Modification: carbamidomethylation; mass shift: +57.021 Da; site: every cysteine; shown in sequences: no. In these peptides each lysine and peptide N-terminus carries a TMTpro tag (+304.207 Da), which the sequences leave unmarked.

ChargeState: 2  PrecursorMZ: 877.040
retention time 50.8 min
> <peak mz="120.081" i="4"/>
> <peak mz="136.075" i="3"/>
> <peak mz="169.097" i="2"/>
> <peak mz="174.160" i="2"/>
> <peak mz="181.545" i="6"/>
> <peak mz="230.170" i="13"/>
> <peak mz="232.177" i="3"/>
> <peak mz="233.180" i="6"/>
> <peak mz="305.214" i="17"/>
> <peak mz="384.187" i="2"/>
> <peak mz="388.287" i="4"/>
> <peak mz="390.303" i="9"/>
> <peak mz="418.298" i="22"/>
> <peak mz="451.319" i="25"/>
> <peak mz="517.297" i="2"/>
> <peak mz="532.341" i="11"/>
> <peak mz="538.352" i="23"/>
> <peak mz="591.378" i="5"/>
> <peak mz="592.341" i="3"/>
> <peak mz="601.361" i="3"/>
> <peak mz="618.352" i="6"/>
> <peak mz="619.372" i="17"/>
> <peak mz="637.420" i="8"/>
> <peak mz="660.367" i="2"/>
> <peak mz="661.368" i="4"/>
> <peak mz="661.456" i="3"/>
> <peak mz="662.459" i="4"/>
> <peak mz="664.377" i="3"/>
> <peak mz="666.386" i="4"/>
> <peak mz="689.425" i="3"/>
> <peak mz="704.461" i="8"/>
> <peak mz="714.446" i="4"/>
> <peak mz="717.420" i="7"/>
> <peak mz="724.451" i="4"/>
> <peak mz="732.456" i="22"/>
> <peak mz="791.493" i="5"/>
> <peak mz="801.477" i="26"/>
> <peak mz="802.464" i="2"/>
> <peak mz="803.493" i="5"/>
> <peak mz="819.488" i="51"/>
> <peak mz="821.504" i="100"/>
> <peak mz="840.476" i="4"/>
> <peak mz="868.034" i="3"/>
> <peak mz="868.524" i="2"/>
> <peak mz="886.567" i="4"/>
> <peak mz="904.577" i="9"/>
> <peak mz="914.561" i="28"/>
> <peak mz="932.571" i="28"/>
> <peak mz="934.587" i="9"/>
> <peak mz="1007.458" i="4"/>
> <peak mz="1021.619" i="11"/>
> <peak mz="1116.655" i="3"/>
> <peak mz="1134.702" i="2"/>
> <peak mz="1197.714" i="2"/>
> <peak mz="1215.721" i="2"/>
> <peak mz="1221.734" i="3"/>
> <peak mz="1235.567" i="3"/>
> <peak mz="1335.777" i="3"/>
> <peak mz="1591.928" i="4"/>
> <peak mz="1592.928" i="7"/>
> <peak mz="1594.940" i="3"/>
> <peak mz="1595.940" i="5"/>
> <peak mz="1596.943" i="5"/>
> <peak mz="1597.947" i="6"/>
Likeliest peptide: LNSLSIPSVSK
Match probability: 99%
Formula: C66[13C]14H139N15[15N]4O23
Bond coverage: 10 of 10
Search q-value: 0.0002
From protein: Guided entry of tail-anchored proteins factor CAMLG (Camlg, P49070)
Species: Mus musculus
Observed mass: 1752.065 Da
Order not fixed by the main ion series: none
Fragment annotation: y1 at 451.32, y2 at 538.35, y3 at 637.42, y4 at 724.45, y5 at 821.50, y6 at 934.59, y7 at 1021.62, y8 at 1134.70, y9 at 1221.73, y10 at 1335.78, b1 at 418.30, b2 at 532.34, b3 at 619.37, b4 at 732.46, b5 at 819.49, b6 at 932.57, b8 at 1116.66, b9 at 1215.72, y5-H2O at 803.49, b3-H2O at 601.36, b4-H2O at 714.45, b5-H2O at 801.48, b5-NH3 at 802.46, b6-H2O at 914.56, b9-H2O at 1197.71, a1 at 390.30, a3 at 591.38, a4 at 704.46, a5 at 791.49, a6 at 904.58, p-H2O^2+ at 868.03, p-NH3^2+ at 868.52, cleaved tag at 305.21

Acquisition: Sample source (organism): Mus musculus. Proteins were digested with trypsin. Instrument and fragmentation method: Orbitrap Eclipse, HCD.